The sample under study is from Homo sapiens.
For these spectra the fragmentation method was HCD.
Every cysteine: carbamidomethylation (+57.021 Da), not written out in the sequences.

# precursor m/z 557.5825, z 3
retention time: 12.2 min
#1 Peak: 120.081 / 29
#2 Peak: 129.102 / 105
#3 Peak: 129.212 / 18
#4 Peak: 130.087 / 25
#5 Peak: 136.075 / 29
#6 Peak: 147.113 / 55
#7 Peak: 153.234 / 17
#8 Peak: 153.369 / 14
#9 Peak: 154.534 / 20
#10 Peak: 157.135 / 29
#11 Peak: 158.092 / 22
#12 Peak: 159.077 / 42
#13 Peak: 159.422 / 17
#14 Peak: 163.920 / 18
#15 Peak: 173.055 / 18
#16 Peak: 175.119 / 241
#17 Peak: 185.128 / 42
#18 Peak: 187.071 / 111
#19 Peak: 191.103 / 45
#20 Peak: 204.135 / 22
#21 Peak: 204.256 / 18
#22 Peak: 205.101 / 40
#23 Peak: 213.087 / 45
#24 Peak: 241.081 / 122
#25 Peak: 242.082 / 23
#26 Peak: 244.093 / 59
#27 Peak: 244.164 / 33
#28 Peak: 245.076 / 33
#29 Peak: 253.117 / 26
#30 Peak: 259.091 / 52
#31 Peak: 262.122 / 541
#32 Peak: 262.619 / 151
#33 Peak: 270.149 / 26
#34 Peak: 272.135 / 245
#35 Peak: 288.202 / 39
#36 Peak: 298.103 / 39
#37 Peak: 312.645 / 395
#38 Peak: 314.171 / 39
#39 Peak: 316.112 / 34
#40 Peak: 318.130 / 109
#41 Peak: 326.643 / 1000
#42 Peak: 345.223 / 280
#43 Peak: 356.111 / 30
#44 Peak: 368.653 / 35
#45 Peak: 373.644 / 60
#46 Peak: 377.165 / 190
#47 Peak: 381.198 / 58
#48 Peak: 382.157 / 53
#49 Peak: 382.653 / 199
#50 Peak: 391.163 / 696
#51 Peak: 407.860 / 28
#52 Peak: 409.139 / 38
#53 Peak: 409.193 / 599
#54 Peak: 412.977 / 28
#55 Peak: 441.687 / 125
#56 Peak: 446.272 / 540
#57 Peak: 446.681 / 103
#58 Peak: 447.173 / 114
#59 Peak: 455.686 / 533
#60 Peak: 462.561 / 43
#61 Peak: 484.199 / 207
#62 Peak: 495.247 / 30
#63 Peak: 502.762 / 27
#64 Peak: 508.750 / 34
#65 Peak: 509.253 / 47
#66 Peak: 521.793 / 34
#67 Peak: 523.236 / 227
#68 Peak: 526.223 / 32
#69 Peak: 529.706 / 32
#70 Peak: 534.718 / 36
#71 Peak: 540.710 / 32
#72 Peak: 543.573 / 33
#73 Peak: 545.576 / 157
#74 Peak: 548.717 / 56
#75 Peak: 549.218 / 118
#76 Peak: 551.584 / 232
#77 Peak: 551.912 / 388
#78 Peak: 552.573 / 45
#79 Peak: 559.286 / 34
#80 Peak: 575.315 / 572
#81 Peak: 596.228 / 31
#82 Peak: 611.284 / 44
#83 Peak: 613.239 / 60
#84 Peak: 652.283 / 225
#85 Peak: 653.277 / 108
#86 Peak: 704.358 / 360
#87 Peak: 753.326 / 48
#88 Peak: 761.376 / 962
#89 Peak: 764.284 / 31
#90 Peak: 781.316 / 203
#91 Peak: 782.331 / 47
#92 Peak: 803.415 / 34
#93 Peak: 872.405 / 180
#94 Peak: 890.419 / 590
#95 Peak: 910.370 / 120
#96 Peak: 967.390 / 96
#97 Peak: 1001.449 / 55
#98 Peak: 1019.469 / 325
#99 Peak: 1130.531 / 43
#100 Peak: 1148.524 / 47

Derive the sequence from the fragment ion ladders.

The precursor sits at m/z 557.5825 with charge 3+, so the neutral mass is 1669.726 Da.

Reading the y ions from the C-terminus, with water plus a proton (19.018) as the start:
y1 175.119: +156.101 = R
y2 288.202: +113.083 = L/I
y3 345.223: +57.021 = G
y4 446.272: +101.049 = T
y5 575.315: +129.043 = E
y6 704.358: +129.043 = E
y7 761.376: +57.018 = G
y8 890.419: +129.043 = E
y9 1019.469: +129.050 = E
What remains between the final y ion and the whole peptide (MH+)? 651.26 = a stretch that the mass alone does not identify

b ions read from the N-terminal end; the starting point is a proton (1.007):
b2 272.135: +271.128 = maybe D + R; order not shown
b3 409.193: +137.058 = H
b4 523.236: +114.043 = N
b5 652.283: +129.047 = E
b6 781.316: +129.033 = E
b7 910.370: +129.054 = E
b8 967.390: +57.020 = G

What the steps support is <271.128>HNEEEGEETGLR; they leave the rest open. Each L may be isoleucine.

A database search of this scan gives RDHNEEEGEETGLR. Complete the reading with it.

- RD: calculated 271.128, observed 271.128
Total: 1669.729 Da calculated, 1669.726 Da from the precursor.

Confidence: 99%
Fragment assignments: y1-NH3 = 158.09, TG internal = 159.08, y1 = 175.12, EG internal = 187.07, b3 2+ = 205.10, EE-H2O internal = 241.08, NE internal = 244.09, b4-H2O 2+ = 253.12, EE internal = 259.09, b4 2+ = 262.12, b2 = 272.14, y2 = 288.20, EEG-H2O internal = 298.10, EEG internal = 316.11, b5-NH3 2+ = 318.13, b5 2+ = 326.64, y3 = 345.22, b6-H2O 2+ = 382.16, b6-NH3 2+ = 382.65, b6 2+ = 391.16, b3 = 409.19, y4 = 446.27, b7-H2O 2+ = 446.68, b7-NH3 2+ = 447.17, b7 2+ = 455.69, b8 2+ = 484.20, b4 = 523.24, b9 2+ = 548.72, parent-H2O 3+ = 551.58, parent-NH3 3+ = 551.91, y5 = 575.32, b10 2+ = 613.24, b5 = 652.28, y6 = 704.36, a6 = 753.33, y7 = 761.38, b6 = 781.32, y8-H2O = 872.41, y8 = 890.42, b7 = 910.37, b8 = 967.39, y9-H2O = 1001.45, y9 = 1019.47